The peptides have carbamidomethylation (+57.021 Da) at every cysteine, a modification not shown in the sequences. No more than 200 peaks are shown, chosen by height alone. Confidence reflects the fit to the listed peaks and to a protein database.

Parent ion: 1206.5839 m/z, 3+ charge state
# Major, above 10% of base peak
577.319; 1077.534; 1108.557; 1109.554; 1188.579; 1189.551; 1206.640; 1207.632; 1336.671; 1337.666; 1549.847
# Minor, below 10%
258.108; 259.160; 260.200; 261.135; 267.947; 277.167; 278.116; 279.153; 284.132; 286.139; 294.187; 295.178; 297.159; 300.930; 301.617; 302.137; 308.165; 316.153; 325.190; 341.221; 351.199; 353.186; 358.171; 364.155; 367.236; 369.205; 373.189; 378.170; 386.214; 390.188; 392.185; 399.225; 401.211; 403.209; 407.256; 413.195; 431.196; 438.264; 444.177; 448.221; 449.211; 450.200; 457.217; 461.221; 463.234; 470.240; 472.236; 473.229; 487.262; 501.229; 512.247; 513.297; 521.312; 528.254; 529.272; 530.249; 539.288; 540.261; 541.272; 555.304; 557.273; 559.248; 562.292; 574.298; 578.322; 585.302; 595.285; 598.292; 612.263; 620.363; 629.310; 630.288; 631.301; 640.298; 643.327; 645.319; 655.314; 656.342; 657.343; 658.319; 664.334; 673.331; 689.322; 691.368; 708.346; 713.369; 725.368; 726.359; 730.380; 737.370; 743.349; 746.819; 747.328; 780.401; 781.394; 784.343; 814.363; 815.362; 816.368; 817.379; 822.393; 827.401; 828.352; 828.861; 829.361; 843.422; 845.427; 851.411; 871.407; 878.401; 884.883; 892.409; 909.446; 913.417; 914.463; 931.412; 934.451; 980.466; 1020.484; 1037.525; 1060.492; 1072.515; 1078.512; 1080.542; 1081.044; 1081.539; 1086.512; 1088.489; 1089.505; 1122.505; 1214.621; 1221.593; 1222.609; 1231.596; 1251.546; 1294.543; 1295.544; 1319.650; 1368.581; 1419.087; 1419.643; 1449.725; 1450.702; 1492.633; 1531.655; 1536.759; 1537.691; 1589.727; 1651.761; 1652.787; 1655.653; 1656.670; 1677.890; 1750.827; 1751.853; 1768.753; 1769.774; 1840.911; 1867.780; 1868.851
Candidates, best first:
* YDVAISSCCHALDYIVVDSIDIAQECVNFLK (confidence 0.99)
Chemical formula: C158H245N39O52S3 | Theoretical neutral mass: 3616.6888 Da | Error: +11.3 ppm | Explained intensity: 22% | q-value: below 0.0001
Marked peaks:
y2+	260.200
int VDS	302.137
int DSI	316.153
b3+	378.170
int LDY	392.185
int DVAI	399.225
b4-H2O+	431.196
b4+	449.211
y4+	521.312
b5+	562.292
b6-H2O+	631.301
y12++	725.368
b13++	746.819
y6+	780.401
b14++	828.352
b14++ 13C	828.861
b14++ 13C2	829.361
b15++	884.883
y7-NH3+	892.409
y7+	909.446
y8-NH3+	1020.484
y8+	1037.525
y9+	1108.557
y9+ 13C	1109.554
y11-NH3+	1319.650
y11+	1336.671
y11+ 13C	1337.666
b25++	1419.643
y12+	1449.725
b13+	1492.633
y13+	1536.759
b14+	1655.653
b14+ 13C	1656.670
b15+	1768.753

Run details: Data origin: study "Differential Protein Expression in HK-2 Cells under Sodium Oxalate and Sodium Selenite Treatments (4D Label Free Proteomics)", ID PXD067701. Sample origin: Homo sapiens. Conditions of this sample: strain: HK-2; material: cells. The proteins underwent trypsin digestion. Instrument: Q Exactive, HCD.